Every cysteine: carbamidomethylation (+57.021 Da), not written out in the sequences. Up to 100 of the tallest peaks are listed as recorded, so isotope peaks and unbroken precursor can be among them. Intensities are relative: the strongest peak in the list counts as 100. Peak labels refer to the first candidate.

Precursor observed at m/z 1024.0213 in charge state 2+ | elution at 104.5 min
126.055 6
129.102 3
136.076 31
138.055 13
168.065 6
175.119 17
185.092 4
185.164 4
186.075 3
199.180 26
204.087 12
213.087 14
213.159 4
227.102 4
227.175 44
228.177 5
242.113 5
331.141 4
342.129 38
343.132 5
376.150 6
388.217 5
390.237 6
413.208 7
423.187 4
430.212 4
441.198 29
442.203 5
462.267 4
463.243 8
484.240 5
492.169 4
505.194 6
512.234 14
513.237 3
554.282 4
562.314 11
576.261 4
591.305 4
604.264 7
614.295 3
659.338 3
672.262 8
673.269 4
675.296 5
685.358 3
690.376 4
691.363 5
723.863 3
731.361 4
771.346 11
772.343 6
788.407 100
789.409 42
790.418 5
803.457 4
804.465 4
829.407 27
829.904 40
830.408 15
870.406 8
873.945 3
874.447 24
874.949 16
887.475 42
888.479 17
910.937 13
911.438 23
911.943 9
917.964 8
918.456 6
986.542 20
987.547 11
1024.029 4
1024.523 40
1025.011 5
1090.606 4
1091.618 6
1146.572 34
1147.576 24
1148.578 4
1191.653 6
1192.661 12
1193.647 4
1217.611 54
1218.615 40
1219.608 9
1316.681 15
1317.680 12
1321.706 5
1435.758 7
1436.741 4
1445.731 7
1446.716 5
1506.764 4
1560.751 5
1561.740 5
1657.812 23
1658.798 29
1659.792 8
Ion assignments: [(175.119, "y1 +R"), (463.243, "y3 +CK"), (562.314, "y4 +V"), (691.363, "y5 +E"), (788.407, "y6 +P"), (887.475, "y7 +V"), (986.542, "y8 +V"), (1146.572, "y9 +C"), (1217.611, "y10 +A"), (1316.681, "y11 +V"), (1445.731, "y12 +E"), (1560.751, "y13 +D"), (1657.812, "y14 +P"), (829.407, "y14++"), (910.937, "y15++ +Y"), (227.175, "b2 +IL"), (390.237, "b3 +Y"), (731.361, "b6 +PDE"), (199.180, "a2"), (185.092, "PD-CO internal"), (213.087, "PD internal"), (227.102, "PE internal"), (331.141, "VAC internal"), (342.129, "PDE internal"), (376.150, "YPD internal"), (430.212, "VACV internal"), (441.198, "PDEV internal"), (505.194, "YPDE internal"), (512.234, "PDEVA internal"), (614.295, "PEVCK internal"), (672.262, "PDEVAC internal"), (136.076, "imm(Y)"), (228.177, "b2 isotope"), (343.132, "PDE internal isotope"), (442.203, "PDEV internal isotope"), (513.237, "PDEVA internal isotope"), (673.269, "PDEVAC internal isotope"), (789.409, "y6 isotope"), (790.418, "y6 2nd isotope"), (829.904, "y14++ isotope"), (830.408, "y14++ 2nd isotope"), (888.479, "y7 isotope"), (911.438, "y15++ isotope"), (911.943, "y15++ 2nd isotope"), (987.547, "y8 isotope"), (1147.576, "y9 isotope"), (1148.578, "y9 2nd isotope"), (1218.615, "y10 isotope"), (1219.608, "y10 2nd isotope"), (1317.680, "y11 isotope")]
Ranked matches:
#1 ILYPDEVACVVPEVCKR (prob. 0.99)
Precursor mass error: +0.1 ppm | Explained intensity: 71% | Bond coverage: 14 of 16 | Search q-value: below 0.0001 | Protein: Sodium/glucose cotransporter 2 (Slc5a2, Q923I7) | Protein positions: 335-351 | Taxon: Mus musculus | Observed mass: 2046.028 Da | Residues the ladder does not order: C15-K16

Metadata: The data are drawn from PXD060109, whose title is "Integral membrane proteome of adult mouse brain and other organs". The analysed material came from Mus musculus. Sample details: genotype: wild type; material: kidney; extract: integral membrane fraction (carbonate-extracted); time: adult. Protein digestion was performed with trypsin.